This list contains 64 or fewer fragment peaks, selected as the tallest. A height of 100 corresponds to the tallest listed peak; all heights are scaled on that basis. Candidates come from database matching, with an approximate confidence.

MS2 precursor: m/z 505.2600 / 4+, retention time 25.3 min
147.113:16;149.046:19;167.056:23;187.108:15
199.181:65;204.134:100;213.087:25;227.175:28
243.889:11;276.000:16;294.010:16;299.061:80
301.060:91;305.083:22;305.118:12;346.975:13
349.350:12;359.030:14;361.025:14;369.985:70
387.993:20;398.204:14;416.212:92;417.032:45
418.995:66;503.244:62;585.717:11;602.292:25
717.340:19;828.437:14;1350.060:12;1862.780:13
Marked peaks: y2 = 204.13; y4 = 416.21; a2 = 199.18; y5 = 503.24; b2 = 227.18; int(PD) = 213.09; y7 = 717.34; y1 = 147.11; y2-NH3 = 187.11; y4-H2O = 398.20; b8 = 828.44
Matches:
- LLVGHGHNVC[+57.0215]TLDVSPDGK: 90%
Modifications: carbamidomethylation on C10
Calculated mass: 2017.0051 Da
Mass error: +2.9 ppm
Cleavages seen: 7 of 18
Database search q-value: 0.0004
Protein: Uncharacterized protein (SMACR_01567, A0A8S9A1I9)
Measured neutral mass: 2017.011 Da
Order not shown by the fragments: V3-N8, V9-L12, D13-V14, P16-D17

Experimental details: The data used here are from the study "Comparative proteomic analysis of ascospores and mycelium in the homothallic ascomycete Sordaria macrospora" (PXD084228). Source species: Sordaria macrospora. Experimental condition: genotype: wild type; medium: SWG medium. For digestion, trypsin was used. Recorded with HCD fragmentation (instrument: Q Exactive HF).